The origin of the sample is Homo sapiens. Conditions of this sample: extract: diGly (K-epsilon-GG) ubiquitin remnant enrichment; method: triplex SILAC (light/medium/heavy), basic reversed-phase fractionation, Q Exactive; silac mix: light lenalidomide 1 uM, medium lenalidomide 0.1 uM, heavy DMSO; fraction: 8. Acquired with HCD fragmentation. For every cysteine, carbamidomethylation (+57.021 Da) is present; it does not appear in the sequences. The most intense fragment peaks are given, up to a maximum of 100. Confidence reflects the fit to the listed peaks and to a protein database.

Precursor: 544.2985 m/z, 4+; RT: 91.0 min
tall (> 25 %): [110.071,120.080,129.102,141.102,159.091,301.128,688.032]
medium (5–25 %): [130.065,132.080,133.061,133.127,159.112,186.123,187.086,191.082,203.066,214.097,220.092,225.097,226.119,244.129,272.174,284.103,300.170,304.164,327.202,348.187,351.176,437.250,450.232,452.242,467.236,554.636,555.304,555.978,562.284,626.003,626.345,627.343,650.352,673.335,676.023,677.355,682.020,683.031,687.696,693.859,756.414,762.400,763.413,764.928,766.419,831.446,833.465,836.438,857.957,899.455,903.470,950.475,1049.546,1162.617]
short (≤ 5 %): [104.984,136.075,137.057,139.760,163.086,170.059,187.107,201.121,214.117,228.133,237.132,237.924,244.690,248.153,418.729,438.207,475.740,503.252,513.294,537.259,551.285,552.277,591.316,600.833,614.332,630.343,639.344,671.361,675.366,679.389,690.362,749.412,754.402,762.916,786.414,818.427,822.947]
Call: IWNVHSVLNVLHSLVDKSN - 99%
PTMs: none
Mass error: +0.2 ppm
Backbone bonds with an ion: 12 of 18
Measured neutral mass: 2173.165 Da
Labelled peaks:
ion	m/z
y1+	133.061
y2+	220.092
y3+	348.187
y5+	562.284
y6+	675.366
y7+	762.400
y8+	899.455
y8++	450.232
y14++	762.916
y15++	831.446
y15+++	554.636
y18+++	687.696
b2+	300.170
b7+	836.438
b7++	418.729
y2-NH3+	203.066
y14-NH3++	754.402
b7-H2O+	818.427
a2+	272.174
int VLN	327.202
int NVH	351.176
int HSVL	437.250
int NVHS	438.207
int WNVH	537.259
H immonium	110.071
W immonium	159.091
y18+++ 13C	688.032